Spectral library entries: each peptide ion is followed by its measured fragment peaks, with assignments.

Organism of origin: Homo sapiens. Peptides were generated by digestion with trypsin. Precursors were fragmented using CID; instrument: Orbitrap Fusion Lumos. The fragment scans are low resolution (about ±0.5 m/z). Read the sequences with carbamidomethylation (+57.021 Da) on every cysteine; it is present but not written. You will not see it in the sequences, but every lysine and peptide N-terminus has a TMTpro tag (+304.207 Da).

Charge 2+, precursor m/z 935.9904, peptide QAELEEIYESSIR
433.34 304 b1
451.39 127
462.29 290 y4
504.36 145 b2
559.32 97
591.31 119 y5
633.40 324 b3
727.50 92
746.46 200 b4
754.39 234 y6
836.59 71
851.62 125
852.34 99
867.42 323 y7
868.44 91 y7 isotope
872.47 203
875.50 348 b5
883.16 81
895.08 141
897.00 99
900.17 78
901.14 232
903.07 100
903.99 999
904.85 143
906.08 158
909.57 340
911.15 142
914.82 441
917.97 192
920.77 171
922.40 81
924.04 127
927.33 936 precursor-H2O 2+
980.96 73
988.40 84
996.49 292 y8
997.52 67 y8 isotope
1004.58 383 b6
1005.69 84 b6 isotope
1063.02 77
1117.55 357 b7
1125.66 180 y9
1130.13 159
1238.62 313 y10
1239.66 87 y10 isotope
1280.62 114 b8
1367.76 226 y11
1409.69 320 b9
1410.42 67
1438.76 454 y12
1439.85 135 y12 isotope
1566.63 76 b11-NH3
1638.70 86
1641.93 162
1678.87 92 b12-H2O
1709.79 280
1710.79 601
1711.84 370
1712.83 208
1713.83 352
1714.84 438
1715.83 616
1716.97 629
Confidence: 99%